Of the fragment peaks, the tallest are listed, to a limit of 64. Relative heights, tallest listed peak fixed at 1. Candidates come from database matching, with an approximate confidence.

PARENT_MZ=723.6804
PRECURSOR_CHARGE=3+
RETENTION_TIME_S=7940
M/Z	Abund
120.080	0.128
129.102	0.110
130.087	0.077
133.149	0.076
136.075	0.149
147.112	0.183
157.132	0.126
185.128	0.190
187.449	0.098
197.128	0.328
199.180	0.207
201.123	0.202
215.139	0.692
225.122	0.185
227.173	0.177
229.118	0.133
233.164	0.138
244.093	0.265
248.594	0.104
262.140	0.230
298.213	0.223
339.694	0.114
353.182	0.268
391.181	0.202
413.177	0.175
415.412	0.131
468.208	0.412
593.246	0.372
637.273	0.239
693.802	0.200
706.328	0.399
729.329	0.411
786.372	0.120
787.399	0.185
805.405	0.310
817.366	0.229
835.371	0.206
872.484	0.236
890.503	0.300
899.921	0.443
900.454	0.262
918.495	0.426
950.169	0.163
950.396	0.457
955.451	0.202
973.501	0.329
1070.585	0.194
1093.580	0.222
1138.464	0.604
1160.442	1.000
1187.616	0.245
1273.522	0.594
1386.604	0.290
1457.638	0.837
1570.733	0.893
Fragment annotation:
mz,ion
129.102,y1-H2O
130.087,y1-NH3
147.112,y1
157.132,int. IA-CO
185.128,int. IA
199.180,int. II-CO
201.123,int. LS
215.139,a2
225.122,b2-H2O
227.173,int. II
229.118,int. DI
244.093,int. QD
262.140,y2
298.213,int. IIA
353.182,b3-H2O
391.181,y3
468.208,b4-H2O
593.246,y5
637.273,y11^2
693.802,y12^2
706.328,y6
729.329,y13^2
817.366,y7-H2O
835.371,y7
899.921,y16^2
955.451,y17-NH3^2
1160.442,y10
1273.522,y11
1386.604,y12
1457.638,y13
1570.733,y14
Best candidate: ELQDIIAILGMDELSDEDK plus a sodium ion in place of a proton (+21.982 Da), site not determined
How sure: probable, 90%
From protein: ATP synthase subunit beta (atpD, P63679)
Position in protein: 376-394
Taxon: Staphylococcus aureus
Observed mass: 2168.019 Da

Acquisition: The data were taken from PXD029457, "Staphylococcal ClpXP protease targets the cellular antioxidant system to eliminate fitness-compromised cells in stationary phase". Origin (species): Staphylococcus aureus. Digestion: trypsin. Instrument of acquisition: Orbitrap Fusion Lumos.